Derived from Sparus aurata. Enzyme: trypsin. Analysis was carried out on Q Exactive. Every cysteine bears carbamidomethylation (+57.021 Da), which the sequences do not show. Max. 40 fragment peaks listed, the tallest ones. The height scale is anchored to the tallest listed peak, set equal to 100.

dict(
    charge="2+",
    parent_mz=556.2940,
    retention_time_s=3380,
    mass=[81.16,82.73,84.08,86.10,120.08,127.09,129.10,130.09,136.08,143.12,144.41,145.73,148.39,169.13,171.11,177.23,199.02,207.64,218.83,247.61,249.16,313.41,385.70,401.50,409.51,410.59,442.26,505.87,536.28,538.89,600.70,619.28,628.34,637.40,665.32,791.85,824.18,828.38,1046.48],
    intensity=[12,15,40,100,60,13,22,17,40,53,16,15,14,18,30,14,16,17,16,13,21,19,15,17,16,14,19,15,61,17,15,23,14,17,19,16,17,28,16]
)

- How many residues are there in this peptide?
  It has 9 residues.

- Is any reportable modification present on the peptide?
  No, none.

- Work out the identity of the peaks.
  y4 at 536.28, y5 +E at 665.32, y6 +Y at 828.38, b2 +AV at 171.11, a2 at 143.12, immonium L/I at 86.10, immonium Y at 136.08

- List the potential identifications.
  AVLYEPTYR (high)

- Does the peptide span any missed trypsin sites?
  None present.

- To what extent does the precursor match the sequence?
  Calculation gives m/z 556.2928, hence an error of +2.2 ppm.